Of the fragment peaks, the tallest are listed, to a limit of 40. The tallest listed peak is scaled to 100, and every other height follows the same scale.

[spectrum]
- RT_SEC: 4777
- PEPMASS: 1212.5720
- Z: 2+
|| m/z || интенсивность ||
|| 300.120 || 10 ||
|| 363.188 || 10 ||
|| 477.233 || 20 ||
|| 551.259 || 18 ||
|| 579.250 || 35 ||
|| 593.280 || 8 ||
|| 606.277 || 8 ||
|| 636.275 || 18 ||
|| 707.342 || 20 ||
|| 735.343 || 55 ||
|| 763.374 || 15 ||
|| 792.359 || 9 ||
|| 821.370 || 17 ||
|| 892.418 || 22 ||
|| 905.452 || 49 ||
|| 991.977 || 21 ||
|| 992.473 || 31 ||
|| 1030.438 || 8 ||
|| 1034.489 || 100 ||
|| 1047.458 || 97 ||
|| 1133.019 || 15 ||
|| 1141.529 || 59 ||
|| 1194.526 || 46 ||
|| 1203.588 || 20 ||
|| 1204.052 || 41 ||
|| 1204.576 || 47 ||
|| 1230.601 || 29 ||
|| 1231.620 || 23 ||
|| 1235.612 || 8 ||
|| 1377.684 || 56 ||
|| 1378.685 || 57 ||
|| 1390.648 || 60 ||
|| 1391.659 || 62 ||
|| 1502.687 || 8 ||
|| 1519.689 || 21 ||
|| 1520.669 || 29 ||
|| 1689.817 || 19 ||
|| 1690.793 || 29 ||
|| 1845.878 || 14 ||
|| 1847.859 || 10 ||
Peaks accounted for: y3 +SEK = 363.188; y4 +N = 477.233; y5 +E = 606.277; y7 +NT = 821.370; y9 +PE = 1047.458; y10 +F = 1194.526; y12 +PV = 1390.648; y13 +E = 1519.689; y15 +GI = 1689.817; y17 +GV = 1845.878; y18++ +H = 991.977; y21++ +PSD = 1141.529; b6 = 579.250; b7 +G = 636.275; b8 +V = 735.343; b9 +G = 792.359; b10 +I = 905.452; b11 +E = 1034.489; b13 +PV = 1230.601; b14 +F = 1377.684; y9-NH3 = 1030.438; y13-NH3 = 1502.687; y21-NH3++ = 1133.019; a6 = 551.259; a8 = 707.342; prec-NH3++ = 1204.052; PSD internal = 300.120; y18++ M+1 = 992.473; b14 M+1 = 1378.685; y12 M+1 = 1391.659
Best candidate: AAPSDHGVGIEPVFPENTENSEK - 0.99
Mods: none
Elemental formula: C104H158N28O39
Monoisotopic mass: 2423.1241 Da
Explained intensity: 83%
Bond coverage: 14 of 22
Species: Homo sapiens
Measured neutral mass: 2423.129 Da

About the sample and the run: Source organism: Homo sapiens. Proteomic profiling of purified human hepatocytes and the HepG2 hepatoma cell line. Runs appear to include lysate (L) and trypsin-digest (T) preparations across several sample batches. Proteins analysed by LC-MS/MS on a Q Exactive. Recorded for this sample: method: Q Exactive, LC-MS/MS. Note that fragmentation was by HCD.